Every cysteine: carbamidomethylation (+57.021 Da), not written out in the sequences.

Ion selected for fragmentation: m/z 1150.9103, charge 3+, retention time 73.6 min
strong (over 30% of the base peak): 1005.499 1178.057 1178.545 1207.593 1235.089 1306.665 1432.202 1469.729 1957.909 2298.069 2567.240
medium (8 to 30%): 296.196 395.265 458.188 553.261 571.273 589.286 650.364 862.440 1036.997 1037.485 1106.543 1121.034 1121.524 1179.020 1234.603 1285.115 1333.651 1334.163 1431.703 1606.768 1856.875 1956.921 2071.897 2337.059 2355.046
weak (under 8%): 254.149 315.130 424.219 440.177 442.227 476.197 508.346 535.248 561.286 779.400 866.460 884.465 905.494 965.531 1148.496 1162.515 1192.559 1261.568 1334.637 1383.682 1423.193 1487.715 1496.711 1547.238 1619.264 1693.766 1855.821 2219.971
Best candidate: LTGSTEPVVVLGGPAN[Deamidated]TYSHYVTTPEEYAIQR
Confidence in the match: 95%
Molecular formula: C154H236N38O52
Calculated mass: 3449.6991 Da
Precursor error: +2.9 ppm
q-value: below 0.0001
Source protein: Neutral ceramidase (SMACR_03841, A0A8S9A0L2)
Position in protein: 551-582
Species: Sordaria macrospora
Observed mass: 3449.709 Da
Stretches of unproven order: L1-E6, P7-V8, P14-A15, Y18-S19, P25-E26, Y28-R32
What each peak is: 254.149: b3-H2O+, 296.196: int PVV, 395.265: int PVVV, 442.227: b5-H2O+, 508.346: int PVVVL, 561.286: a6+, 571.273: b6-H2O+, 589.286: b6+, 650.364: y5+, 779.400: y6+, 866.460: b9-H2O+, 884.465: b9+, 965.531: b10-H2O+, 1005.499: y8+, 1036.997: y17++, 1106.543: y9+, 1121.034: y19++, 1178.057: y21++, 1207.593: y10+, 1234.603: y22++, 1306.665: y11+, 1333.651: y24++, 1334.163: y24++ 13C, 1423.193: y26-NH3++, 1431.703: y26++, 1469.729: y12+, 1487.715: y27-NH3++, 1606.768: y13+, 1856.875: y15+, 1957.909: y16+, 2298.069: y20+, 2337.059: y21-H2O+, 2355.046: y21+, 2567.240: y23+

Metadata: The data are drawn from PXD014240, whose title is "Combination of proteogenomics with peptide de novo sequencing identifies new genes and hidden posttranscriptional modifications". Source species: Sordaria macrospora. Sample conditions: strain: R19027 (wild type); genotype: wild type; genome: PRJNA391581; material: mycelium; time: 7 days; medium: BMM liquid medium; method: trypsin digestion, pH 8. The digesting enzyme was trypsin.